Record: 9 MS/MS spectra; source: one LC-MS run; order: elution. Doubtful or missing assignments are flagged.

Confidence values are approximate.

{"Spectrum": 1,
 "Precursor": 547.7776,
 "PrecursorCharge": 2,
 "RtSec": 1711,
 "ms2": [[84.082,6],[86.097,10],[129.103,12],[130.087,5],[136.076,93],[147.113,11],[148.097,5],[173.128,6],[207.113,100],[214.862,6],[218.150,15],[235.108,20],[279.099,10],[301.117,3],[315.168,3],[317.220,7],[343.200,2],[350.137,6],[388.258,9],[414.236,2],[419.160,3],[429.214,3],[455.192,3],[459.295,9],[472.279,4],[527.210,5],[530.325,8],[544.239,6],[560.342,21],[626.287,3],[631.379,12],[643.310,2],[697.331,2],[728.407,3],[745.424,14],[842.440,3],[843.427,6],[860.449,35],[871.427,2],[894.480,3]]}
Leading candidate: FSDNKELNK
Estimated confidence: 75%
Close rivals: nothing close
Identified fragments: 207.113 -> a2; 860.449 -> y7; 235.108 -> b2; 745.424 -> y6; 129.103 -> y1-18; 631.379 -> y5; 147.113 -> y1; 86.097 -> imm L/I; 350.137 -> b3; 84.082 -> imm K-17; 843.427 -> y7-17; 130.087 -> y1-17; 842.440 -> y7-18

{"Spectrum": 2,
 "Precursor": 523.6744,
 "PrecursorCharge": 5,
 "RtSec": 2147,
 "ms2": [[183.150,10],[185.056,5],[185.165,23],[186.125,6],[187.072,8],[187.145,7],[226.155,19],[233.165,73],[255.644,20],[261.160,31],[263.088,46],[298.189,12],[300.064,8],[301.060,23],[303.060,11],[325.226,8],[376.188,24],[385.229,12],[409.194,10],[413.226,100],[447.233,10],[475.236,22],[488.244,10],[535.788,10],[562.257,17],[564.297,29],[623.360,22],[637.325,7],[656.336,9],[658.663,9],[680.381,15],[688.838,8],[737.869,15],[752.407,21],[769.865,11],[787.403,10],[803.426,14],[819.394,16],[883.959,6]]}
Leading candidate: no confident match

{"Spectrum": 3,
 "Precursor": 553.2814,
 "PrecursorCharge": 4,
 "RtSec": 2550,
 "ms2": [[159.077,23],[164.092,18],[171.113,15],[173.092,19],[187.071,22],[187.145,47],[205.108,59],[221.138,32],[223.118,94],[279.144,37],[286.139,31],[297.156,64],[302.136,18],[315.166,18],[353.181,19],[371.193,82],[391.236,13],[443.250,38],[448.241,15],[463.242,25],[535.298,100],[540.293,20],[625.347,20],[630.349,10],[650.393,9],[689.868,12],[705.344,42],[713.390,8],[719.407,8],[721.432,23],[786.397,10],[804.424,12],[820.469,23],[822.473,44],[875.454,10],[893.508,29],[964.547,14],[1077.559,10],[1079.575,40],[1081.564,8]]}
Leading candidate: unassigned
A peptide near this m/z would explain some peaks: TLKGETTTEAVDAATAEKVFK (4+), giving 630.349 -> b6; 822.473 -> y7; 893.508 -> y8; 964.547 -> y9; 1079.575 -> y10

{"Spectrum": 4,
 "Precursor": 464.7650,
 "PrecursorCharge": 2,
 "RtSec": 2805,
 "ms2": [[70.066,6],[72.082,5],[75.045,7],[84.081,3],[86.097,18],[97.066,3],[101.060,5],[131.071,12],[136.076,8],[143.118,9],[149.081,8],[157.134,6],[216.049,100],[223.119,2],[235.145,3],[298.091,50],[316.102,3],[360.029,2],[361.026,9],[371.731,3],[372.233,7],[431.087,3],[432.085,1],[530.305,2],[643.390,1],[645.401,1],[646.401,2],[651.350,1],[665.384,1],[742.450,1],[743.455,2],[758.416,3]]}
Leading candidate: GIDIQNLR
Estimated confidence: 70%
Close rivals: nothing close
Identified fragments: 86.097 -> imm L/I; 143.118 -> a2; 758.416 -> y6; 530.305 -> y4; 643.390 -> y5

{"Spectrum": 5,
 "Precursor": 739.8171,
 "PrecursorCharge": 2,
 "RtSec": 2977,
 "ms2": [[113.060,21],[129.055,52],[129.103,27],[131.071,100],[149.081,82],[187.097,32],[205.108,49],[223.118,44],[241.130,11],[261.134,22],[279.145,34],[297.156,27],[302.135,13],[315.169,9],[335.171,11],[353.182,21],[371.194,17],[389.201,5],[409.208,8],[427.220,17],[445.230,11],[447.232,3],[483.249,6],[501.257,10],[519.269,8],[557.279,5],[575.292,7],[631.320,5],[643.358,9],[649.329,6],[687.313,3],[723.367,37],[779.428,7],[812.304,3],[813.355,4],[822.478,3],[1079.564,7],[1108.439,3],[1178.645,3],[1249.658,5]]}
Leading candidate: no peptide assigned

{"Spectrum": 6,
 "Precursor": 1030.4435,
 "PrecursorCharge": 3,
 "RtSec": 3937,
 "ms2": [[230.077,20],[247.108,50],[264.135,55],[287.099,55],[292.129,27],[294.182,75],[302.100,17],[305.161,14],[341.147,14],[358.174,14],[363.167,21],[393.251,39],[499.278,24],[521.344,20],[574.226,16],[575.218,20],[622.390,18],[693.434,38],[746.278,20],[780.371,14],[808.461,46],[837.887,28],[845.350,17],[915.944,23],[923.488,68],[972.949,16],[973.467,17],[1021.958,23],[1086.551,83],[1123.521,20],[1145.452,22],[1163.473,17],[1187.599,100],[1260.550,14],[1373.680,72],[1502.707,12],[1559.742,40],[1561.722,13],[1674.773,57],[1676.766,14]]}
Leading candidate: unknown

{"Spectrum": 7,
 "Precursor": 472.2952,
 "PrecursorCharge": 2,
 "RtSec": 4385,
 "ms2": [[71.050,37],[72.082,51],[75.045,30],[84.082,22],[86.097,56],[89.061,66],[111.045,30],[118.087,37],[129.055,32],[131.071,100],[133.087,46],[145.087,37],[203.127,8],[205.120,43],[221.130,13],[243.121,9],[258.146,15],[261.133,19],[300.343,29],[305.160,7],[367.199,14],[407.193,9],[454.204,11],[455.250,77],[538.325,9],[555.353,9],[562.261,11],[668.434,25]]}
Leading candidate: unknown

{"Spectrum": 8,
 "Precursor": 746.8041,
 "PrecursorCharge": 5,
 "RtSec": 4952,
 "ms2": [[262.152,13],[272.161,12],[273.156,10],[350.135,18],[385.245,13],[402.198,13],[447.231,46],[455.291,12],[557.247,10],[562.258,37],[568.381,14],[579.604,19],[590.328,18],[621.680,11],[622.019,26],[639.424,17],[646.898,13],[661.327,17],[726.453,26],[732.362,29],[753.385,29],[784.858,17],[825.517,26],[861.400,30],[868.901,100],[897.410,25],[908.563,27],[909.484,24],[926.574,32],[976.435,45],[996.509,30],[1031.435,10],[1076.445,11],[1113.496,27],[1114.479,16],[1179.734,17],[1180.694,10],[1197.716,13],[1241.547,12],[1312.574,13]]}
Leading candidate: no peptide assigned

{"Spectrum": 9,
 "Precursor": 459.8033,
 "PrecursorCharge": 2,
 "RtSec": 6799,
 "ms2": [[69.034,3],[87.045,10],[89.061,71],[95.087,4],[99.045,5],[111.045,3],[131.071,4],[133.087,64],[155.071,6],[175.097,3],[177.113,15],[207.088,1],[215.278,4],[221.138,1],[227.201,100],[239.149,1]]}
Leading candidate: unidentified

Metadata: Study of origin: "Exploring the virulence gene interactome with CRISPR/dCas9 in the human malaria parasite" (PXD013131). The sample originates from Plasmodium falciparum 3D7. Sample details: strain: 3D7. Proteins were cut into peptides with trypsin. Fragmentation by HCD; spectra measured on Q Exactive HF-X.